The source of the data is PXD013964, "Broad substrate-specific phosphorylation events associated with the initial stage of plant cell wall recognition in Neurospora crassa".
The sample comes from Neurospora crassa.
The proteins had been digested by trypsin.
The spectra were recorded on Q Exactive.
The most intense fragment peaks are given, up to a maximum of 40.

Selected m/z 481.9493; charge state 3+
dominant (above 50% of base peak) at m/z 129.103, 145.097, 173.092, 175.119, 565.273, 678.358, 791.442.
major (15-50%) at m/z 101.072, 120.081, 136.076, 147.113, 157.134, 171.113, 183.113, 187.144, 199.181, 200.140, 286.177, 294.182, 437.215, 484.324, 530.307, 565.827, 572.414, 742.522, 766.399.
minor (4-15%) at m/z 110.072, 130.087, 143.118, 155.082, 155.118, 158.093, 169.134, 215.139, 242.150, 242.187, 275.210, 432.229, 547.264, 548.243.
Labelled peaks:
147.113  y1 +K
275.210  y2 +K
572.414  y5 +AIL
742.522  y7 +AV
129.103  y1-H2O
130.087  y1-NH3
200.140  a2
Sequence: NLGC[+57.0215]TGVAVAILKK
Certainty: strong, 90%
Elemental formula: C63H114N18O18S; Precursor mass error: -1.3 ppm; Intensity explained: 16%; Backbone bonds with an ion: 4 of 13; From protein: phosphoserine transaminase (ser-7, Q7RWH9); Position in protein: 248-261; Protein's organism: Neurospora crassa